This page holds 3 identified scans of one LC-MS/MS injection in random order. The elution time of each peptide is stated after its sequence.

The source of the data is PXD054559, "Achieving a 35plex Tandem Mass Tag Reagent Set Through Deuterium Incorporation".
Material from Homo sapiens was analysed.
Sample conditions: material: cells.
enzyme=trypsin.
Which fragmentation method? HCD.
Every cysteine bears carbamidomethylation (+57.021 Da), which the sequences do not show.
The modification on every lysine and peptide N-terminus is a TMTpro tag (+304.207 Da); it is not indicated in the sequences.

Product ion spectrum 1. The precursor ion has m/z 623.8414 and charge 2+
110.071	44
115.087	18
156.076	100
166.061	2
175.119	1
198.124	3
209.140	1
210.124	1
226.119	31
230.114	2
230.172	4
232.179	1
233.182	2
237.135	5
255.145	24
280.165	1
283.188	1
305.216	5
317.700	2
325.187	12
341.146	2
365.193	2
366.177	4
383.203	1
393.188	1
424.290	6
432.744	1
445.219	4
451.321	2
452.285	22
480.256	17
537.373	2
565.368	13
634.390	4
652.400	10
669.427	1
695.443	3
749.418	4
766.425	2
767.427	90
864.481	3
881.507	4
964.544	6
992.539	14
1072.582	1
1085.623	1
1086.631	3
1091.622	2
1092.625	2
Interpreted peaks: 110.07 [immonium H]; 156.08 [y1]; 198.12 [PQ-28 internal]; 226.12 [PQ internal]; 237.14 [y2-18]; 255.15 [y2]; 305.22 [cleaved tag]; 325.19 [PQV internal]; 341.15 [DPQ internal]; 365.19 [y3-18]; 366.18 [y3-17]; 383.20 [y3]; 424.29 [a1]; 452.29 [b1]; 480.26 [y4]; 537.37 [a2]; 565.37 [b2]; 634.39 [b3-18]; 652.40 [b3]; 749.42 [b4-18]; 767.43 [b4]; 864.48 [b5]; 964.54 [a6]; 992.54 [b6]
Likeliest peptide: FLSDPQVH, firm
Eluted at 40.1 min

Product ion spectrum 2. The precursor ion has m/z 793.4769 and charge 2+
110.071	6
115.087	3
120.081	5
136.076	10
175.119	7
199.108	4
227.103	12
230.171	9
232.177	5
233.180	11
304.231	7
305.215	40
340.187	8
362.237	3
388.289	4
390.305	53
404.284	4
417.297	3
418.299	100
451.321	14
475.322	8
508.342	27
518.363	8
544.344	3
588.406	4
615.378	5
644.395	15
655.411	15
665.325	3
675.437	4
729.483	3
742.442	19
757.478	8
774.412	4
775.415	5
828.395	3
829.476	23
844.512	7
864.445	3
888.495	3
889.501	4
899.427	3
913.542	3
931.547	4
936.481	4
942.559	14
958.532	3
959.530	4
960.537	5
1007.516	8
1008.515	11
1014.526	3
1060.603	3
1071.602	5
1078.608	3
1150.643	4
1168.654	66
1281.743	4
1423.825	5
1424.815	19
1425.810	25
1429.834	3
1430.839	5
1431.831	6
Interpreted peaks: 120.08 [immonium F]; 199.11 [PE-28 internal]; 227.10 [PE internal]; 305.22 [cleaved tag]; 340.19 [PEL internal]; 390.31 [a1]; 418.30 [b1]; 451.32 [y1]; 508.34 [y2]; 644.40 [b3]; 655.41 [y3]; 729.48 [a4]; 742.44 [y4]; 757.48 [b4]; 829.48 [y5]; 844.51 [b5]; 913.54 [b6-18]; 931.55 [b6]; 942.56 [y6]; 1060.60 [b7-18]; 1071.60 [y7]; 1078.61 [b7]; 1150.64 [y8-18]; 1168.65 [y8]
Likeliest peptide: LPELSSFGK, firm
Eluted at 71.6 min

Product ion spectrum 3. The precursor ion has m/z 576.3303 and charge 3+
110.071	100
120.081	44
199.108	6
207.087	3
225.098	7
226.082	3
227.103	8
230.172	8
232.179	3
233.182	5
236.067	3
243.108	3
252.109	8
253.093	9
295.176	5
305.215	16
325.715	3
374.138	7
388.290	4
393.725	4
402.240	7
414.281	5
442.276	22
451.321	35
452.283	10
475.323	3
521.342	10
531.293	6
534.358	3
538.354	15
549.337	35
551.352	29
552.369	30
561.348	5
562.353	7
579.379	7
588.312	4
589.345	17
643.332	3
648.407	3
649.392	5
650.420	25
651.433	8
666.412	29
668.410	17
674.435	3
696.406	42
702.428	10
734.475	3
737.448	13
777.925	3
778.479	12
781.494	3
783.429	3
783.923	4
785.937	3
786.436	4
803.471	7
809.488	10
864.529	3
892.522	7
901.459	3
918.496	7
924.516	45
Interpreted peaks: 110.07 [immonium H]; 120.08 [immonium F]; 225.10 [DH-28 internal]; 252.11 [HN internal]; 253.09 [DH internal]; 305.22 [cleaved tag]; 393.73 [y4-17^2]; 402.24 [y4^2]; 451.32 [y1]; 521.34 [a2]; 531.29 [b6^2]; 534.36 [y2-18]; 549.34 [b2]; 552.37 [y2]; 588.31 [b7^2]; 648.41 [y3-18]; 649.39 [y3-17]; 666.41 [y3]; 668.41 [a3]; 696.41 [b3]; 781.49 [a4]; 803.47 [y4]; 809.49 [b4]; 918.50 [y5]; 924.52 [b5]
Likeliest peptide: PFFIDHNTK, firm
Eluted at 47.8 min